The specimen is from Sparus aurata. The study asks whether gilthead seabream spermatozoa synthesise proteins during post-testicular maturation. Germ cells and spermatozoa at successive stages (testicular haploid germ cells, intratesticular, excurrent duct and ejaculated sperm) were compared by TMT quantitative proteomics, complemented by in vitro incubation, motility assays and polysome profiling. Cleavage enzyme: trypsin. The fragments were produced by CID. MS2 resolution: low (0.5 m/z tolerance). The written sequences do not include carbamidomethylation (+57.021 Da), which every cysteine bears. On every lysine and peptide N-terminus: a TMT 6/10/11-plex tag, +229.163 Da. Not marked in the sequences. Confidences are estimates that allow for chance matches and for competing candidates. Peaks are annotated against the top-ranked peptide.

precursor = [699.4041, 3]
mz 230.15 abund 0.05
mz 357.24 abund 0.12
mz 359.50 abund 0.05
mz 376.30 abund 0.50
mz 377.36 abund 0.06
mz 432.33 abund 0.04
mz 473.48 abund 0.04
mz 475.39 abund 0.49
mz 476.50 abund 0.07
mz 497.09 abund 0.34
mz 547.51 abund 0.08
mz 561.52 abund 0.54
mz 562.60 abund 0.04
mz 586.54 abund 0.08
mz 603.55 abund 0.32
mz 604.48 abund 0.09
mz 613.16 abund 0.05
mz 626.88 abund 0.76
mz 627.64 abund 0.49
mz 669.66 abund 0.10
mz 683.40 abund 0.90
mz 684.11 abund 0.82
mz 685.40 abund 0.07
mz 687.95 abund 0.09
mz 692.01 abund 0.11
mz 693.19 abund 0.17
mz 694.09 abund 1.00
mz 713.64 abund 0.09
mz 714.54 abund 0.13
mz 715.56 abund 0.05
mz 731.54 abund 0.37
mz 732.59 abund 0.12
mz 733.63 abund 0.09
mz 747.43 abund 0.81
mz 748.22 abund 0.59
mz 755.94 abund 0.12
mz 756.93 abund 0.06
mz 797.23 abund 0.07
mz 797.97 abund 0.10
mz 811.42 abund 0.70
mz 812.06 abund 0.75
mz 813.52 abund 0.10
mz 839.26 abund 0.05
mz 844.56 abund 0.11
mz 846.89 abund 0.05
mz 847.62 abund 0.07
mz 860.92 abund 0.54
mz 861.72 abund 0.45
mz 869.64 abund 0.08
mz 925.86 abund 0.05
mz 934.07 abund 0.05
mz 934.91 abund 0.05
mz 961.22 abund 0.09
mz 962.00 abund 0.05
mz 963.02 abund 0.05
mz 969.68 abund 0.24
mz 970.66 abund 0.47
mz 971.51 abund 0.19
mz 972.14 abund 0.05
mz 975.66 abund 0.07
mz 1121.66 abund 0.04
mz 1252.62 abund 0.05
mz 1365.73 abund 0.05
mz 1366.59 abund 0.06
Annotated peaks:
376.30  y1 +K
475.39  y2 +V
603.55  y3 +Q
731.54  y4 +Q
844.56  y5 +I
869.64  y10^2
432.33  b3^2 +EKF
497.09  b4^2 +E
1121.66  b5 +E
561.52  b5^2
1252.62  b6 +M
626.88  b6^2
1365.73  b7 +I
683.40  b7^2
747.43  b8^2 +Q
811.42  b9^2 +Q
860.92  b10^2 +V
586.54  y3-17
713.64  y4-18
714.54  y4-17
377.36  y1+i
476.50  y2+i
604.48  y3+i
715.56  y4-17+i
732.59  y4+i
Candidate: EKFEEMIQQVK 99%
Molecular formula: C86[13C]12H161N18[15N]3O26S | Calculated monoisotopic mass: 2095.1956 Da | Error: -2.4 ppm | Source protein: T-complex protein 1 subunit epsilon (CCT5, A0A671XH78) | Location: 283-293 | Order taken from the database: K2-F3